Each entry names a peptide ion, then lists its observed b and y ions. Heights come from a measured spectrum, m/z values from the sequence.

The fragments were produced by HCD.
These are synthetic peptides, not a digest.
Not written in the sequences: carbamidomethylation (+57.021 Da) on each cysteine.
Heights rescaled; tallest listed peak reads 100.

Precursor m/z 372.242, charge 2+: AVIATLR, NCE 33
[171.113,56.6] [b2]
[175.119,90.3] [y1]
[284.197,3.5] [b3]
[288.203,4.0] [y2]
[355.234,2.9] [b4]
[389.251,22.2] [y3]
[460.288,73.1] [y4]
[573.372,100.0] [y5]
[672.440,2.3] [y6]

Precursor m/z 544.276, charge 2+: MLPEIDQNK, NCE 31
[147.113,5.6] [y1]
[245.132,13.7] [b2]
[261.156,4.3] [y2]
[309.166,0.4] [y5²⁺]
[342.185,0.3] [b3]
[389.214,7.7] [y3]
[422.214,100.0] [y7²⁺]
[471.227,0.9] [b4]
[478.756,1.7] [y8²⁺]
[504.241,11.3] [y4]
[617.325,21.3] [y5]
[746.368,15.8] [y6]
[843.421,58.0] [y7]
[956.505,0.8] [y8]

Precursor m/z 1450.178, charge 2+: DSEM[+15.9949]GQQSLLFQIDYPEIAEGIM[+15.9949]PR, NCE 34
[175.119,54.2] [y1]
[272.172,72.1] [y2]
[332.109,15.7] [b3]
[419.207,23.5] [y3]
[479.144,32.1] [b4]
[589.313,24.8] [y5]
[664.224,26.8] [b6]
[718.355,22.5] [y6]
[789.392,36.6] [y7]
[792.283,31.1] [b7]
[902.476,25.5] [y8]
[992.399,23.8] [b9]
[1128.572,100.0] [y10]
[1291.635,62.1] [y11]
[1406.662,36.3] [y12]
[1519.746,21.2] [y13]

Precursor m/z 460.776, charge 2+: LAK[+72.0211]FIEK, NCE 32
[147.113,49.3] [y1]
[185.128,42.7] [b2]
[276.155,32.3] [y2]
[368.716,17.2] [y5²⁺]
[385.245,34.6] [b3]
[389.239,23.5] [y3]
[404.234,8.7] [y6²⁺]
[532.313,15.9] [b4]
[536.308,38.5] [y4]
[736.424,96.8] [y5]
[807.461,100.0] [y6]

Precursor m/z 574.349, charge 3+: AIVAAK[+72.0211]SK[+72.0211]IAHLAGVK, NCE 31
[147.113,37.2] [y1]
[152.105,0.3] [y3²⁺]
[185.128,100.0] [b2]
[244.166,4.4] [y5²⁺]
[246.181,5.7] [y2]
[284.197,29.3] [b3]
[303.203,18.5] [y3]
[312.695,2.3] [y6²⁺]
[355.234,7.2] [b4]
[357.213,3.4] [b7²⁺]
[374.240,12.8] [y4]
[404.756,1.2] [y8²⁺]
[426.271,0.2] [b5]
[487.324,9.5] [y5]
[504.814,4.0] [y9²⁺]
[548.330,18.4] [y10²⁺]
[549.332,2.5] [b10²⁺]
[617.861,0.8] [b11²⁺]
[624.383,17.7] [y6]
[626.387,3.5] [b6]
[648.388,31.8] [y11²⁺]
[683.906,53.6] [y12²⁺]
[695.420,30.9] [y7]
[719.425,60.4] [y13²⁺]
[738.433,0.2] [b14²⁺]
[768.959,38.3] [y14²⁺]
[808.504,23.9] [y8]
[825.501,0.3] [y15²⁺]
[1008.620,14.1] [y9]
[1095.652,38.0] [y10]
[1097.656,7.7] [b10]
[1234.715,4.5] [b11]
[1295.768,5.2] [y11]
[1366.805,2.1] [y12]

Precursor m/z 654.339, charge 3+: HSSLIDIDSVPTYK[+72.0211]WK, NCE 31
[147.113,56.4] [y1]
[225.098,10.1] [b2]
[269.653,1.6] [b5²⁺]
[327.166,5.8] [b6²⁺]
[333.192,11.4] [y2]
[383.708,8.6] [b7²⁺]
[425.214,15.1] [b4]
[441.222,10.6] [b8²⁺]
[447.740,45.2] [y6²⁺]
[497.274,4.0] [y7²⁺]
[533.308,5.8] [y3]
[538.298,18.1] [b5]
[582.798,1.1] [b11²⁺]
[633.322,21.3] [b12²⁺]
[653.325,100.0] [b6]
[696.372,9.4] [y4]
[712.359,2.1] [y11²⁺]
[766.409,13.2] [b7]
[797.419,15.8] [y5]
[825.443,3.5] [y13²⁺]
[881.436,11.3] [b8]
[894.472,90.8] [y6]
[907.952,2.5] [b15²⁺]
[968.468,9.2] [b9]
[993.540,6.8] [y7]
[1067.537,5.4] [b10]
[1080.572,1.0] [y8]
[1195.599,2.4] [y9]